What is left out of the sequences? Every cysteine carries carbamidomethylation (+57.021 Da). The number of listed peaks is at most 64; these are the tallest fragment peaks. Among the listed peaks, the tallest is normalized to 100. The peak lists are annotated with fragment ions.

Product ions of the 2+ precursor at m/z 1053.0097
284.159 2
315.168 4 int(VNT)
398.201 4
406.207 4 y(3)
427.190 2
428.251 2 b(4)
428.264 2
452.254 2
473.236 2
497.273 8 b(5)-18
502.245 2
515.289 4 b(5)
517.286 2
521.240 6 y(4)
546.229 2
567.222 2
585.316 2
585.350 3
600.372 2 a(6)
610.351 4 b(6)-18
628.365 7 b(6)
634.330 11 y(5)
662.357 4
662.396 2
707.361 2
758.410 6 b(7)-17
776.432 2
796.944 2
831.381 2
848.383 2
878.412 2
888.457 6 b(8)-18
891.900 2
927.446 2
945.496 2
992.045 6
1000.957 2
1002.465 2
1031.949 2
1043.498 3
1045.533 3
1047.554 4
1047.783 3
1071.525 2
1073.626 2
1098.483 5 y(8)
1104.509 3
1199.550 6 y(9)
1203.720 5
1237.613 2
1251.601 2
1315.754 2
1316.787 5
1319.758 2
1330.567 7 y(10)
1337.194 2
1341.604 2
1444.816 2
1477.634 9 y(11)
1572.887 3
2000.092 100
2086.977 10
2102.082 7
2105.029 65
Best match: IVNTSLFMTDWYIDQMK
Confidence in the match: 99%
Molecular formula: C96H145N21O28S2
Calculated monoisotopic mass: 2104.0009 Da
Mass error: +1.9 ppm
Explained intensity: 24%
Cleavages seen: 9 of 16
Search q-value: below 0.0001
Residues whose order the peaks leave open: I1-T4, D10-Y12, Q15-K17

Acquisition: Sample from Flavobacterium johnsoniae. Enzyme: trypsin. Source instrument: timsTOF Pro.